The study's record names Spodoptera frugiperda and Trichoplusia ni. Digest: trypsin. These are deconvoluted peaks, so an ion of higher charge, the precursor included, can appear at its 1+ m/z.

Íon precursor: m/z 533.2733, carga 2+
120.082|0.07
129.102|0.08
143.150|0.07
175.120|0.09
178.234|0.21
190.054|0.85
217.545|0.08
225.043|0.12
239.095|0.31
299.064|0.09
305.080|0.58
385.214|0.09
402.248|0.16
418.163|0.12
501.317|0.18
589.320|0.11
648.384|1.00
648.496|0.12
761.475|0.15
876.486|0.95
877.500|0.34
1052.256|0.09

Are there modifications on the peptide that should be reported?
Yes, the following: acetylation on the N-terminus and oxidation on M1.

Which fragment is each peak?
y1 = 175.120; y3 = 402.248; y4 = 501.317; y5 = 648.384; y6 = 761.475; y7 = 876.486; b1 = 190.054; b2 = 305.080; b3 = 418.163; y3-NH3 = 385.214; imm. F = 120.082

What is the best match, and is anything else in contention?
(+42.01)-M(+15.99)DLFVINR - high

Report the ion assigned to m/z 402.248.
m/z 402.248: y3, the last 3 residues (INR), charge 1+.

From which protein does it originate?
ATP-dependent RNA helicase (LOC118276904, A0A9R0ERK2, Spodoptera frugiperda), residues 1 to 8; the same sequence is also encoded elsewhere (other genes: 2).

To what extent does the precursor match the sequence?
Since the calculated m/z is 533.2735, the error works out to -0.4 ppm.